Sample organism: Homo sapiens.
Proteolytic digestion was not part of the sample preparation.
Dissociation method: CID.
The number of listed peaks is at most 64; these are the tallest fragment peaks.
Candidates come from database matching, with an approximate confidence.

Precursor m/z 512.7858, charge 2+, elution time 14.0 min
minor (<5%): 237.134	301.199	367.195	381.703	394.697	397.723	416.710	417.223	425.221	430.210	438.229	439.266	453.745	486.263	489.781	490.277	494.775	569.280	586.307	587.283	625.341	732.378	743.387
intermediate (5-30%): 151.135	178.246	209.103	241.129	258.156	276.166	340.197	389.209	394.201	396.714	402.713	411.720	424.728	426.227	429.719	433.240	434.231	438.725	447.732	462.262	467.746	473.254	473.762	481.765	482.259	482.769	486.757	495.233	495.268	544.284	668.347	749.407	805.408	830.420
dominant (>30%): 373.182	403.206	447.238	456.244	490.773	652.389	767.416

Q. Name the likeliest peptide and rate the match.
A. TRDGRVHAL, 99%

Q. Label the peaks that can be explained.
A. y3 (340.20); y4 (439.27); y6 (652.39); y7 (767.42); y8++ (462.26); b2 (258.16); b3 (373.18); b5 (586.31); b7++ (411.72); b8++ (447.24); y7-H2O (749.41); y8-NH3++ (453.75); b2-NH3 (241.13); b5-NH3 (569.28); b6-NH3 (668.35); b7-NH3 (805.41); b7-H2O++ (402.71); b7-NH3++ (403.21); b8-H2O++ (438.23); b8-NH3++ (438.73); internal-HA (209.10); internal-VH (237.13)

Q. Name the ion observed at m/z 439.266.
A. m/z 439.266 is y4: the last 4 residues (VHAL), charge 1+.